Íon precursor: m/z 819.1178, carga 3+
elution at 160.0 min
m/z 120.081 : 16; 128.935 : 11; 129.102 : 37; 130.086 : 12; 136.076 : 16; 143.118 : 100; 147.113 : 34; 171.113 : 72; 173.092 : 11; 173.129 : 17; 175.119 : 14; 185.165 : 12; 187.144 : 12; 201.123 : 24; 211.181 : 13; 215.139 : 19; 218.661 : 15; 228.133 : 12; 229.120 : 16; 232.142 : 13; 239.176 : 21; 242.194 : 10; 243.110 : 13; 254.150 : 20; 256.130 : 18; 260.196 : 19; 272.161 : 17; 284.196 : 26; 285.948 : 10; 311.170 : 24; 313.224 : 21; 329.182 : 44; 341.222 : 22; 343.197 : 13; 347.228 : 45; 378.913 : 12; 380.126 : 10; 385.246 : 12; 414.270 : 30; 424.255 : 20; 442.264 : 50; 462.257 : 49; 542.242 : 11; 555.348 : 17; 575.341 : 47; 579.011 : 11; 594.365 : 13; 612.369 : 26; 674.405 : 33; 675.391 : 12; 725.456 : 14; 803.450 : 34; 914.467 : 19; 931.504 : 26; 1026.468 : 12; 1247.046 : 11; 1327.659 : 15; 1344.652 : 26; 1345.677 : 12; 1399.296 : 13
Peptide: AVITGLGIVSSIGNNQQEVLDSLK - 0.99
PTMs: none
Calculated mass: 2454.3330 Da
Matched intensity: 69%
Bond coverage: 15 of 23
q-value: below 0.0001
Source protein: 3-oxoacyl-[acyl-carrier-protein] synthase 1 (fabB, B4EZG2)
Location: 4-27
Organism: Proteus mirabilis
Measured neutral mass: 2454.332 Da
Order not shown by the fragments: A1-V2, V9-Q16
Assigned peaks: y1-H2O 129.102, y1-NH3 130.086, a2 143.118, y1 147.113, b2 171.113, internal SI-CO 173.129, internal IT-CO 187.144, internal SI 201.123, internal IT 215.139, internal GLG 228.133, internal EV 229.120, internal NQ 243.110, internal ITG-H2O 254.150, y2 260.196, internal ITG 272.161, b3 284.196, internal TGLG 329.182, y3 347.228, b4 385.246, a5 414.270, b5-H2O 424.255, b5 442.264, y4 462.257, b6 555.348, y5 575.341, b7-H2O 594.365, b7 612.369, y6 674.405, b8 725.456, y7 803.450, y8 931.504, y12-NH3 1327.659

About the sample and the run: Organisms in this study: Candida albicans and Proteus mirabilis HI4320. The sample: strain: HI4320; medium: KBM cell culture medium; treatment: none (unconditioned medium); time: 5 h. The protease here was trypsin. Instrument = Q Exactive HF.